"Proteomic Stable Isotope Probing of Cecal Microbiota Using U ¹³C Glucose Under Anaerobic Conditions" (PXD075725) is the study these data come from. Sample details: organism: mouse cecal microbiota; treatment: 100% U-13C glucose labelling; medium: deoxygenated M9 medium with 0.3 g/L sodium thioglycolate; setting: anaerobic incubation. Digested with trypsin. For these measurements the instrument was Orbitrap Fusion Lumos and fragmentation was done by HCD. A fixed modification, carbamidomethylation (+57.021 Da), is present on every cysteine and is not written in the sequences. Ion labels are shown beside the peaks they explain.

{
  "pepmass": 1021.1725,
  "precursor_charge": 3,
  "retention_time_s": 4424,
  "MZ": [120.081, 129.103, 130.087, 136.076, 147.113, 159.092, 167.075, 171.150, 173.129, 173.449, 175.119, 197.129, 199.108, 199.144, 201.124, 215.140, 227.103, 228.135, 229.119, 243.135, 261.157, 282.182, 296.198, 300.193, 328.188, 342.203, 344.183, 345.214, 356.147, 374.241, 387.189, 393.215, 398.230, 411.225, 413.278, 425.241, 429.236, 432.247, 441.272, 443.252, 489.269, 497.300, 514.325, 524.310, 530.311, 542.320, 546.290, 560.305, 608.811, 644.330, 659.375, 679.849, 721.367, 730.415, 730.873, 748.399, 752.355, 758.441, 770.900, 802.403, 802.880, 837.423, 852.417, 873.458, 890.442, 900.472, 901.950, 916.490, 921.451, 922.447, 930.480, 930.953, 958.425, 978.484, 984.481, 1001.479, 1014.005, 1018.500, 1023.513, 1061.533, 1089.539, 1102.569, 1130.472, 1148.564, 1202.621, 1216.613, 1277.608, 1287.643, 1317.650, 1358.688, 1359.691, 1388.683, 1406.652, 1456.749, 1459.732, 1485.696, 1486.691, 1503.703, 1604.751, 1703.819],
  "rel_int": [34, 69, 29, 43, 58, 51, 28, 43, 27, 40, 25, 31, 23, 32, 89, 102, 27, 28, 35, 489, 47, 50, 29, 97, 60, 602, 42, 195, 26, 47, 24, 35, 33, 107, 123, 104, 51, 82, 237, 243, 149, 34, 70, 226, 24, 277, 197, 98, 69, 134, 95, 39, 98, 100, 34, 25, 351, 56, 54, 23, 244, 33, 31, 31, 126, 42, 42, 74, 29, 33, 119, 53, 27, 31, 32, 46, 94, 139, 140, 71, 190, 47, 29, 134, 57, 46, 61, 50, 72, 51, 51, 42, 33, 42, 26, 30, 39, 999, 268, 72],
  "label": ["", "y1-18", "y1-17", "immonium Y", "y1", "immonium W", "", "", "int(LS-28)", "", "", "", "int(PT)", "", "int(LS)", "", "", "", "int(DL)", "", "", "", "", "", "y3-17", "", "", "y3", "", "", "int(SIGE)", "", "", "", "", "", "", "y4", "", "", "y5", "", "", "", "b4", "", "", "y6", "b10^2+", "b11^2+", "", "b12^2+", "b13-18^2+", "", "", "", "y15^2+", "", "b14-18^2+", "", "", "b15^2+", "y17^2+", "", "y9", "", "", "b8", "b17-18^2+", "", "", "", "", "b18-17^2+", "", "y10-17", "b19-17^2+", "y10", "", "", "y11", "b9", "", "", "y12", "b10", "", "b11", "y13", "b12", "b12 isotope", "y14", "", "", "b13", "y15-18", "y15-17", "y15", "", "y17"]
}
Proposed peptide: RPYLSIGEWNAATVDADLAQCGLAGSPTK (0.99)
Chemical formula: C133H209N37O44S | Matched intensity: 44% | Bonds covered: 19 of 28 | Neutral mass: 3060.496 Da | Order taken from the database: R1-L4, S5-E8, C21-L23, P27-T28